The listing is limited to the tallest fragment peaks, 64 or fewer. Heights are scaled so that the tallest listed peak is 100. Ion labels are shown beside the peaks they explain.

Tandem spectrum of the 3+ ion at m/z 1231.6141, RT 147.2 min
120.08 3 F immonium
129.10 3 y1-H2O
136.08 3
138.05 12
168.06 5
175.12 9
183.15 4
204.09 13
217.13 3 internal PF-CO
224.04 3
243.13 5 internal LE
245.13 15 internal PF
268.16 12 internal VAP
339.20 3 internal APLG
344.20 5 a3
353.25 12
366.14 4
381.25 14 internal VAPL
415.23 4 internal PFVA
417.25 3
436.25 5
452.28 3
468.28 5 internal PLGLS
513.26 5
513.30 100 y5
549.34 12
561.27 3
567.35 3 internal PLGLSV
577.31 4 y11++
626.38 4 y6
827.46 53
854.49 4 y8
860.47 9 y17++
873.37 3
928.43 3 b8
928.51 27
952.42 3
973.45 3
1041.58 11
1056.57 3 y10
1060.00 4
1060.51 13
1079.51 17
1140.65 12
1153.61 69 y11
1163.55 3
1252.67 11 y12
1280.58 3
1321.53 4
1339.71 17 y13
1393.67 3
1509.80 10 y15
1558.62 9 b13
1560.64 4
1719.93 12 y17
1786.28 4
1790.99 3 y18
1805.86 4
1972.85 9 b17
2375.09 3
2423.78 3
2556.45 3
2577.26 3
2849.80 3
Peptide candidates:
1. EKNEAENLEENEEPFVAPLGLSVPSDVELPPTAK as its M+1 isotope - 90%
Molecular formula: C162H255N39O59; Monoisotopic mass: 3690.8152 Da; Cleavages seen: 12 of 33; Protein: Splicing factor, suppressor of white-apricot homolog (SFSWAP, Q12872); Position in protein: 174-207; Order not shown by the fragments: E1-L8, E9-E13, P14-V16, P18-L19, G20-L21, S25-D26, V27-E28, P30-K34

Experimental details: The sample is from Homo sapiens. The protein sample was treated with trypsin for digestion. Fragmentation mode: HCD.